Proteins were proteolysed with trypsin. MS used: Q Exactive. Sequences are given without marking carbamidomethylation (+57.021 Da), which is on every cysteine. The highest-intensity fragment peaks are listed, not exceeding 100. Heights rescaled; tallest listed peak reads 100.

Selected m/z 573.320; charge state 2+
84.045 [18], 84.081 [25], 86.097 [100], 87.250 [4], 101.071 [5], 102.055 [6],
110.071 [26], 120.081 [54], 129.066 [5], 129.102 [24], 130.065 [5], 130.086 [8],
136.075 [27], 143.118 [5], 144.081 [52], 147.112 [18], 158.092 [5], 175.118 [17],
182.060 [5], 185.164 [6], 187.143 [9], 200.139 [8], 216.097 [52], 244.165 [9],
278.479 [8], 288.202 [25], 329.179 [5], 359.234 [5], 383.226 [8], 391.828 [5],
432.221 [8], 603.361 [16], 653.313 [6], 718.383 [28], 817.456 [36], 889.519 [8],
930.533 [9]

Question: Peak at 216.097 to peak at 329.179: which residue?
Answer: The difference is 113.082, which corresponds to leucine or isoleucine (L/I), residue mass 113.084.

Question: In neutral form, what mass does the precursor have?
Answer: From (m/z − 1.00728) × 2 we get 1144.625 Da.

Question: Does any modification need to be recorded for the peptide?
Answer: No reportable modification.

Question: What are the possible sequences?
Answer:
#1 TNIVDMLIAR 0.99

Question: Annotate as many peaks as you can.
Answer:
Imm-L/I 86.097
y1-17 158.092
y1 175.118
b2 216.097
b3 329.179
y3 359.234
y5 603.361
y6 718.383
y7 817.456
y8 930.533